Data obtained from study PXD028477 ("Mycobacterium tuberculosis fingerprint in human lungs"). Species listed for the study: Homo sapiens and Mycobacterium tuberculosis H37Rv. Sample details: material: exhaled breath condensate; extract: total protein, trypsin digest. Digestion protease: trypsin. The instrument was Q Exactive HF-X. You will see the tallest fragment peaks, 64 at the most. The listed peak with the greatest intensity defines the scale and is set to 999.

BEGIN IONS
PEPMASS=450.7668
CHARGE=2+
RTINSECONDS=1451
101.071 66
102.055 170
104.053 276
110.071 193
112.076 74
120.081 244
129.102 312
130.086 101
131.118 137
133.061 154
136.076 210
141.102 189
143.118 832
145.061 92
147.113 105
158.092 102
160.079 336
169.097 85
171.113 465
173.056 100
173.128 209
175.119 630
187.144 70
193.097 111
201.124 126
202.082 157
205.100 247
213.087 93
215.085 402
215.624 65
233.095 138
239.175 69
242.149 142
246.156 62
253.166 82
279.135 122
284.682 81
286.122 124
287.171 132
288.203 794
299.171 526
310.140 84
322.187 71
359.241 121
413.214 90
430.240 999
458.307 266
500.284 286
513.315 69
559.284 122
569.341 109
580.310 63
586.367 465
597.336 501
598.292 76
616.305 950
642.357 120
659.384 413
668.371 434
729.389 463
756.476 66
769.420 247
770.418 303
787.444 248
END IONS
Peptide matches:
* SGGIQVIAR 0.90
Precursor error: +0.2 ppm | Backbone bonds with an ion: 7 of 8 | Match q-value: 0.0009 | Organism: Mycobacterium tuberculosis | Precursor neutral mass: 899.519 Da | Order taken from the database: S1-G2
Fragment matches:
ion	m/z
y1	175.119
y2	246.156
y3	359.241
y4	458.307
y5	586.367
y7	756.476
b2	145.061
b3	202.082
y1-NH3	158.092
y5-NH3	569.341
imm. Q	101.071
Apparently also in the isolation window: MTAPPDLR, charge 2, m/z 450.74; its peaks: b2 233.095, y2 288.203, y4 500.284, y5 597.336, y6 668.371, y7 769.420